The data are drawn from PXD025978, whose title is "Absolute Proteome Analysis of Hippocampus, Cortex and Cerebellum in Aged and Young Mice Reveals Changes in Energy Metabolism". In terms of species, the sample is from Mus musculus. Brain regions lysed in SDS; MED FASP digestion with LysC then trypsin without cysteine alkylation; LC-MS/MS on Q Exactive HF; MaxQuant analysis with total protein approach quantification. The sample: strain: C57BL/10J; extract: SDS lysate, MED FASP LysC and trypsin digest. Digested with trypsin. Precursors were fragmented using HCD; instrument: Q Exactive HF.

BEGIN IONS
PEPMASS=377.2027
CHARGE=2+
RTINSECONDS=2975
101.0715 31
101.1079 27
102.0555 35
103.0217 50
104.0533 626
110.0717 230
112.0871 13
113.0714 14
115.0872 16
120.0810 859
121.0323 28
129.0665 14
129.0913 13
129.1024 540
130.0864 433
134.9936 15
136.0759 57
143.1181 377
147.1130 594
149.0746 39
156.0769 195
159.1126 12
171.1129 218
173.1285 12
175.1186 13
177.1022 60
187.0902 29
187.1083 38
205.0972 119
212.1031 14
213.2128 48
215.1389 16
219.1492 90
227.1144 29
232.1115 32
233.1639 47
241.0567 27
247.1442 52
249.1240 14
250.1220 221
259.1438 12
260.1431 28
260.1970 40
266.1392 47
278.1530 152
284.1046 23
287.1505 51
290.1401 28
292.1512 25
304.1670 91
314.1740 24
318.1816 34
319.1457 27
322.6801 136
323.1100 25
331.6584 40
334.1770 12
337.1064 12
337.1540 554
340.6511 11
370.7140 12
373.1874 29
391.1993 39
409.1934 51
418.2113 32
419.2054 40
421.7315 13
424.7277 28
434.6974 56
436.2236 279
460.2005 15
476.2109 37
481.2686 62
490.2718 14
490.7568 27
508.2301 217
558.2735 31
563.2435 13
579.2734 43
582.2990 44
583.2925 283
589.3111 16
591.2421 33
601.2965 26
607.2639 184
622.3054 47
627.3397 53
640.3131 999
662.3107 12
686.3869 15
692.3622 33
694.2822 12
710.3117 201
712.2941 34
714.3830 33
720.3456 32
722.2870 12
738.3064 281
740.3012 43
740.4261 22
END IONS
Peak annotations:
* 147.11 = y1
* 250.12 = y2
* 337.15 = y3
* 436.22 = y4
* 583.29 = y5
* 292.15 = y5²⁺
* 640.31 = y6
* 171.11 = b2
* 318.18 = b3
* 129.10 = y1-H2O
* 130.09 = y1-NH3
* 232.11 = y2-H2O
* 319.15 = y3-H2O
* 418.21 = y4-H2O
* 622.31 = y6-H2O
* 143.12 = a2
* 159.11 = int. VS-CO
* 177.10 = int. GF-CO
* 187.11 = int. VS
* 205.10 = int. GF
* 219.15 = int. FV-CO
* 247.14 = int. FV
* 304.17 = int. GFV
* 334.18 = int. FVS
* 391.20 = int. GFVS
* 101.11 = imm. K
* 120.08 = imm. F
Best candidate: LGFVSCK, probability 99%
Modifications: none | Theoretical neutral mass: 752.3891 Da | Mass error: +2.3 ppm | Explained intensity: 60% | Backbone bonds with an ion: 6 of 6 | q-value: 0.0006 | Precursor neutral mass: 752.391 Da